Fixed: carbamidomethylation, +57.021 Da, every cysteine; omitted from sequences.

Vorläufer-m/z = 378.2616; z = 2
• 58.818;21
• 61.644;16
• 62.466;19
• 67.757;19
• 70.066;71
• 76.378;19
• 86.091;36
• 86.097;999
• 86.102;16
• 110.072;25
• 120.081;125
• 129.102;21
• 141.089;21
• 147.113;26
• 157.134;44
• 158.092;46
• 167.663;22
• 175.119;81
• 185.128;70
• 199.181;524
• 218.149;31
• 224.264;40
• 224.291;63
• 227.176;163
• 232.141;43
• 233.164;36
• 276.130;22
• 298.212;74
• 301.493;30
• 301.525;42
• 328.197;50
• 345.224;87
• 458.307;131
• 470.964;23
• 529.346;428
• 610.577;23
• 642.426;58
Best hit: LLALLGR
Posterior probability: 90%
PTMs: none; Molecular formula: C35H66N10O8; Precursor mass error: +2.8 ppm; Matched intensity: 78%; Cleavages seen: 6 of 6; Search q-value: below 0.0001; Residues the ladder does not order: none
Assignments: 175.119 y1, 232.141 y2, 345.224 y3, 458.307 y4, 529.346 y5, 642.426 y6, 227.176 b2, 298.212 b3, 158.092 y1-NH3, 328.197 y3-NH3, 199.181 a2, 157.134 int(LA-CO), 185.128 int(LA), 86.097 L/I immonium

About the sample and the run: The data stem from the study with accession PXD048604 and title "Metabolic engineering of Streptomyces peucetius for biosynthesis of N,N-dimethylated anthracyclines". Taxon: Streptomyces peucetius subsp. caesius. Digested with trypsin. Fragmentation by HCD; spectra measured on Q Exactive HF.